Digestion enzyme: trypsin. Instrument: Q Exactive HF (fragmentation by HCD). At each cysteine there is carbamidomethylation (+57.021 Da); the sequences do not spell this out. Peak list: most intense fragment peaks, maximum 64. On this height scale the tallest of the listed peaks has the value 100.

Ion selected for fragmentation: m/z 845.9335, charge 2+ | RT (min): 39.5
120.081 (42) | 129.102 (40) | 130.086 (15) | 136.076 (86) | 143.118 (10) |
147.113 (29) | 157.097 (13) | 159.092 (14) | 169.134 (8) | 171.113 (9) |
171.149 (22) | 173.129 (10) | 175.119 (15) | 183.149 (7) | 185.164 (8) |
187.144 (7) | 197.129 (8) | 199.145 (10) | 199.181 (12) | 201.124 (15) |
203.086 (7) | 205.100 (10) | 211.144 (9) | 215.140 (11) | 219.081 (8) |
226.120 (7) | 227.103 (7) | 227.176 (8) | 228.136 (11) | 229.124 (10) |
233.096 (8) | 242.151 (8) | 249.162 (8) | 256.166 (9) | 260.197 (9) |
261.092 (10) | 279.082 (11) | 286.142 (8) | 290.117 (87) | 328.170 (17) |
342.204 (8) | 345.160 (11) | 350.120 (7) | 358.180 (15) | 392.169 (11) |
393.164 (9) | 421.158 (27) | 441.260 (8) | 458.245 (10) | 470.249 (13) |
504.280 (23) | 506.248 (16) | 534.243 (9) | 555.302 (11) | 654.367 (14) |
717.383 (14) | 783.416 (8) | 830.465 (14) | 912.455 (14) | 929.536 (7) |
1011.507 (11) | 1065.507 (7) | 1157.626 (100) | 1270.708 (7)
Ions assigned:
129.10	y1-H2O
130.09	y1-NH3
147.11	y1
226.12	b3-CH4SO
290.12	b3
328.17	int. PMV
350.12	int. AM(+15.99)M
392.17	int. M(+15.99)ML
393.16	a4
421.16	b4
458.25	int. MVIN
506.25	a5
534.24	b5
654.37	int. PMVINV
717.38	y6
830.47	y7
929.54	y8
1157.63	y10
1270.71	y11
Putative peptide: AAM(+15.99)MLPMVINVEEVK
Confidence: 98%
Modifications: oxidation on M3; Chemical formula: C73H127N17O22S3; Precursor mass error: +1.2 ppm; Backbone bonds with an ion: 7 of 14; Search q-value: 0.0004; Residues the ladder does not order: A1-M3, P6-M7, N10-V14